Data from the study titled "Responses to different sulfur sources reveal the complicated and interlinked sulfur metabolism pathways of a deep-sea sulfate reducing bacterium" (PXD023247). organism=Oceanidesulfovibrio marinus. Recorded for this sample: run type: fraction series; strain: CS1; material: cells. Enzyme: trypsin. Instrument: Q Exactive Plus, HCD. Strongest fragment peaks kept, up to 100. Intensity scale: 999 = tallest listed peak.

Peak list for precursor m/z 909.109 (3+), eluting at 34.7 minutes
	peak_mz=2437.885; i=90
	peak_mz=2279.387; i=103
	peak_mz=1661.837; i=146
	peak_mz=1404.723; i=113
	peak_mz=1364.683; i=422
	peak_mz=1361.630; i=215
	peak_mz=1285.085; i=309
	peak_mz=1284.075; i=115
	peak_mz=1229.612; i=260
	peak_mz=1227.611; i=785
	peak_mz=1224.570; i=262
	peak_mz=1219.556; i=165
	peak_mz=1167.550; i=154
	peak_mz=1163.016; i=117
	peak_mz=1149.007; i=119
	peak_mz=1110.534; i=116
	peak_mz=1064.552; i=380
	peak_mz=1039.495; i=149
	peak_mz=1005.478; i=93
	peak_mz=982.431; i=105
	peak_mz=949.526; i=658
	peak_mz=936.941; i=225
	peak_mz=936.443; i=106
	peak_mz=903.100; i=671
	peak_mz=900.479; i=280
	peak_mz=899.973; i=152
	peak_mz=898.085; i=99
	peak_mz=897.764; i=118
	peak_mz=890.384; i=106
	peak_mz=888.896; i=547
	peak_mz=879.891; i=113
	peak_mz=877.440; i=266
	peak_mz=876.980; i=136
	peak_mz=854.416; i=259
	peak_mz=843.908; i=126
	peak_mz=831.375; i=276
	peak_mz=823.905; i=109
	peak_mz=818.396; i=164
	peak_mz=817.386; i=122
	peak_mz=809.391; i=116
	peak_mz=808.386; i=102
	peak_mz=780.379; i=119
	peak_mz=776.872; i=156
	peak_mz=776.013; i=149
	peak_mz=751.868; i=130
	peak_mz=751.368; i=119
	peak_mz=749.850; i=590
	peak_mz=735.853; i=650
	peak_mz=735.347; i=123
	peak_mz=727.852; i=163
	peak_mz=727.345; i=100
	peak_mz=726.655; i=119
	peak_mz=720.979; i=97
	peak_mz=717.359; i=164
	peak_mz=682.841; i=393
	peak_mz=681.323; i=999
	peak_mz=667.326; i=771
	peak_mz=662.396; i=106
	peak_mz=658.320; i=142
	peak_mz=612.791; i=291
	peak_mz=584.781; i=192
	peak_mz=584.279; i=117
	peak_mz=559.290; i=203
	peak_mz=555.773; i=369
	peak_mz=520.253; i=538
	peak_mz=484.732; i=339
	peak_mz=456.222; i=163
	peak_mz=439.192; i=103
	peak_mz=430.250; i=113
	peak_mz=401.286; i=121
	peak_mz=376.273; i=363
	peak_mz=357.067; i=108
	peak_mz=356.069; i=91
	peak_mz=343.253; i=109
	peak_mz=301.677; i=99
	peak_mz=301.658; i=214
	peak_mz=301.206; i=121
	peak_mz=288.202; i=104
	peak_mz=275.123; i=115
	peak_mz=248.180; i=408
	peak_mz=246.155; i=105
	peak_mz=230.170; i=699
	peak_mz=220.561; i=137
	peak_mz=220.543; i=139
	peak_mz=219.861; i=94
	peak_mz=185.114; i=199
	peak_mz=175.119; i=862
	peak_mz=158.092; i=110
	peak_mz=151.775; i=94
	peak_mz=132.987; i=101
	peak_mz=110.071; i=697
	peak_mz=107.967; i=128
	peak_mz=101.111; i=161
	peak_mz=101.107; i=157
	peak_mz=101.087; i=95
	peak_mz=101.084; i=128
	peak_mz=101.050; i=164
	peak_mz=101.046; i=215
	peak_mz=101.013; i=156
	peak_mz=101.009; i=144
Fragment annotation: 175.119 = y1, 288.202 = y2, 401.286 = y3, 662.396 = y5, 949.526 = y7, 1064.552 = y8, 1227.611 = y9, 1364.683 = y10, 682.841 = y10++, 751.368 = y11++, 808.386 = y13++, 843.908 = y14++, 936.443 = y17++, 301.206 = b1, 430.250 = b2, 559.290 = b3, 717.359 = b5, 854.416 = b6, 456.222 = b7++, 484.732 = b8++, 1039.495 = b9, 520.253 = b9++, 1110.534 = b10, 555.773 = b10++, 1167.550 = b11, 584.279 = b11++, 1224.570 = b12, 612.791 = b12++, 1361.630 = b13, 681.323 = b13++, 749.850 = b14++, 831.375 = b15++, 888.896 = b16++, 1163.016 = b20++, 1219.556 = b21++, 158.092 = y1-NH3, 879.891 = b16-H2O++, 903.100 = prec-H2O+++, 275.123 = internal HH, 110.071 = H immonium, 230.170 = cleaved tag, 751.868 = y11++ 13C, 936.941 = y17++ 13C
Call: [TMT6plex]-AEETGHGGAAGGHHYDWTNFILR
Conf.: 0.99
Runners-up: nothing close
Mods: a TMT 6/10/11-plex tag on the N-terminus
Elemental formula: C118[13C]4H174N35[15N]O36
Intensity explained: 58%
Organism: Oceanidesulfovibrio marinus
Cleavage: one end was not made by the enzyme